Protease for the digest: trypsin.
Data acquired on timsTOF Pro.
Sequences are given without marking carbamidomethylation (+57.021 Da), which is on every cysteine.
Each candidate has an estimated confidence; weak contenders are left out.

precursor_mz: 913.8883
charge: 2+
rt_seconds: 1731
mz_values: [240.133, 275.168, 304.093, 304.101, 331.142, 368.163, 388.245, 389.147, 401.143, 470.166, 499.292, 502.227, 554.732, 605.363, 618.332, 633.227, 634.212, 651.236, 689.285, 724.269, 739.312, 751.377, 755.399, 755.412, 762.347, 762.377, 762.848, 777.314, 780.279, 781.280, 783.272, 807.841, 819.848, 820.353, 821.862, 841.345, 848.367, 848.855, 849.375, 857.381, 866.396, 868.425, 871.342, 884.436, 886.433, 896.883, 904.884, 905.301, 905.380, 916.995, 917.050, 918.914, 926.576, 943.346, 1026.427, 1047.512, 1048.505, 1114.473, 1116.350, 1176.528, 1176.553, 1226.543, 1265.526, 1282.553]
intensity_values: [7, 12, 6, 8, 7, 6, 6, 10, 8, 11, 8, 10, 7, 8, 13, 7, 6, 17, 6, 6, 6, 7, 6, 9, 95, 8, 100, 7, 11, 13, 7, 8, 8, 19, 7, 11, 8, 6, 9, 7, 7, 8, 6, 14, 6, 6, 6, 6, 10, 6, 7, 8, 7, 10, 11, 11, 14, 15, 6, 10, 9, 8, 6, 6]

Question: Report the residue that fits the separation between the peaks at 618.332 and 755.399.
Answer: The distance between the peaks is 137.067, which fits the residue mass of histidine (H), 137.059.

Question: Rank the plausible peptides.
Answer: MGDPSYEYEHTELQK
Estimated probability: 0.99
Close rivals: none

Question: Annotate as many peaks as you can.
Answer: y2+ 275.168 | b3+ 304.093 | y3+ 388.245 | b4+ 401.143 | b5-H2O+ 470.166 | y5+ 618.332 | b6-H2O+ 633.227 | b6+ 651.236 | y6+ 755.399 | y12++ 762.347 | y12++ isotope 762.848 | b7+ 780.279 | y13++ 819.848 | y14++ 848.367 | y7+ 884.436 | parent-H2O++ 904.884 | parent-NH3++ 905.380 | b8+ 943.346 | y8+ 1047.512 | y9+ 1176.553

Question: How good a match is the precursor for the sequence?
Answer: The expected m/z is 913.8987, making the error -11.4 ppm.